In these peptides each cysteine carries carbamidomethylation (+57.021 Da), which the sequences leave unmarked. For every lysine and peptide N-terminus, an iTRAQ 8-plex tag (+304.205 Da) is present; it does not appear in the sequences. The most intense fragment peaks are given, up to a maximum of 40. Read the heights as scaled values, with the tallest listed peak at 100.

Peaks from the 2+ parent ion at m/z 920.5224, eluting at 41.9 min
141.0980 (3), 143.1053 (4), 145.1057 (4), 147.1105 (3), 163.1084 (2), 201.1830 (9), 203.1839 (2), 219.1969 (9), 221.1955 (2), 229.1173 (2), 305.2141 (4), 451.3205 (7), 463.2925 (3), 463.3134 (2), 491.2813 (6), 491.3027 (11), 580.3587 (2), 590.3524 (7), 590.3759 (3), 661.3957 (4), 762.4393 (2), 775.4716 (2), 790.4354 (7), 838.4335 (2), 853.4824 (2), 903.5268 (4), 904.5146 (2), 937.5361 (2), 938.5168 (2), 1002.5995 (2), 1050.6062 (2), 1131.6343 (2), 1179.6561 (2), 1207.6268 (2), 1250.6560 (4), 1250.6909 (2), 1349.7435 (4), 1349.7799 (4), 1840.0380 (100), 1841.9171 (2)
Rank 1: WVAEIVEEEK, 0.99
Formula: C70[13C]14H134N18[15N]2O25
Calculated mass: 1839.0239 Da
Mass error: +3.4 ppm
Matched intensity: 66%
Backbone bonds with an ion: 9 of 9
Order taken from the database: none
Peaks accounted for:
141.0980 3 n/a
143.1053 4 n/a
145.1057 4 n/a
147.1105 3 n/a
163.1084 2 n/a
201.1830 9 n/a
203.1839 2 n/a
219.1969 9 n/a
221.1955 2 n/a
229.1173 2 n/a
305.2141 4 whole tag
451.3205 7 y1
463.2925 3 a1
463.3134 2 n/a
491.2813 6 n/a
491.3027 11 n/a
580.3587 2 y2
590.3524 7 b2
590.3759 3 n/a
661.3957 4 b3
762.4393 2 a4
775.4716 2 n/a
790.4354 7 b4
838.4335 2 y4
853.4824 2 n/a
903.5268 4 b5
904.5146 2 n/a
937.5361 2 n/a
938.5168 2 n/a
1002.5995 2 b6
1050.6062 2 y6
1131.6343 2 b7
1179.6561 2 y7
1207.6268 2 n/a
1250.6560 4 n/a
1250.6909 2 y8
1349.7435 4 y9
1349.7799 4 n/a
1840.0380 100 parent
1841.9171 2 n/a

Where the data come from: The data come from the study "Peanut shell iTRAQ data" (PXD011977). The sample was taken from Arachis hypogaea. Conditions of this sample: run type: fraction series; material: shell; extract: high-pH reversed-phase peptide fraction; itraq channels: mixed treatment conditions. The peptides result from digestion with trypsin. The instrument used was TripleTOF 5600.